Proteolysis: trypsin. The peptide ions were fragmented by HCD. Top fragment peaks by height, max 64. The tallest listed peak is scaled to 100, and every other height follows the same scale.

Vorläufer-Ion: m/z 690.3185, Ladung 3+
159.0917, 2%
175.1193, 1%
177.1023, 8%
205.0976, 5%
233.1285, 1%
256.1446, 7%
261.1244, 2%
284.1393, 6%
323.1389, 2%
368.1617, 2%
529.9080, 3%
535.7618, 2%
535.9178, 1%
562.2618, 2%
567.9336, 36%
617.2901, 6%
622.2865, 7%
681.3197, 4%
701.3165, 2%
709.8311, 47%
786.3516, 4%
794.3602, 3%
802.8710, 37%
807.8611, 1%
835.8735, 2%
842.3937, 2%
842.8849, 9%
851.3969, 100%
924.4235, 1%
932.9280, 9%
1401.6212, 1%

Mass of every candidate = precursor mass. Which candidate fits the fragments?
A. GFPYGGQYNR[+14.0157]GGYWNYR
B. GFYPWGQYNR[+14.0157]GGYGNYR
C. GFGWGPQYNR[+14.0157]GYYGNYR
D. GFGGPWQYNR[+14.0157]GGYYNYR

Answer: B

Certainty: 0.99
Peak assignments:
ion	m/z
y1	175.1193
y7	786.3516
y9++	535.7618
y10++	617.2901
y11++	681.3197
y12++	709.8311
y13++	802.8710
y14++	851.3969
y14+++	567.9336
y15++	932.9280
y15+++	622.2865
b2	205.0976
b3	368.1617
y12-NH3	1401.6212
y12-NH3++	701.3165
y13-NH3++	794.3602
y14-NH3++	842.8849
y15-NH3++	924.4235
a2	177.1023
int(YP-CO)	233.1285
int(PW-CO)	256.1446
int(YP)	261.1244
int(PW)	284.1393
immonium W	159.0917